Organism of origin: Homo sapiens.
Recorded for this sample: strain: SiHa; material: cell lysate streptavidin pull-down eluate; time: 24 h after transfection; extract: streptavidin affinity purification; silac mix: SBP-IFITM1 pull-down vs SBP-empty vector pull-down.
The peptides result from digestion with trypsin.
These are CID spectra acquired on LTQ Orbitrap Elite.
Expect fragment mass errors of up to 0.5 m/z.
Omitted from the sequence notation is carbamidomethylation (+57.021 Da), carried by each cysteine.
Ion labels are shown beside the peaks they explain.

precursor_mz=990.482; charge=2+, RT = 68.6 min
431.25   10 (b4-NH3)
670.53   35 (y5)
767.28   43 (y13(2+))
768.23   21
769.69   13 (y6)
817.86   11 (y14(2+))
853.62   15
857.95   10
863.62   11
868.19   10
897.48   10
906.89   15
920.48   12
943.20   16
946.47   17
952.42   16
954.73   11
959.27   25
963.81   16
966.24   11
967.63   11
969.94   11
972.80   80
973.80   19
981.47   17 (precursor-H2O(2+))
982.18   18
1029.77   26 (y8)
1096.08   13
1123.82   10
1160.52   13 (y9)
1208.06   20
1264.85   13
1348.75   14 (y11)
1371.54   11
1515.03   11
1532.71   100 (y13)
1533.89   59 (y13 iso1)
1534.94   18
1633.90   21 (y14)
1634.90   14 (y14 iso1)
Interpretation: QAFTPSSTMMEVFLQEK[Label:13C(6)] (good)
Molecular formula: C81[13C]6H136N20O28S2 | Calculated mass: 1978.9476 Da | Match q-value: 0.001 | From protein: Ubiquitin-associated protein 2-like (UBAP2L, Q14157) | Protein positions: 422-438 | Measured neutral mass: 1978.949 Da | Order not shown by the fragments: Q1-F3, P5-S6, S7-T8, M10-E11, F13-K17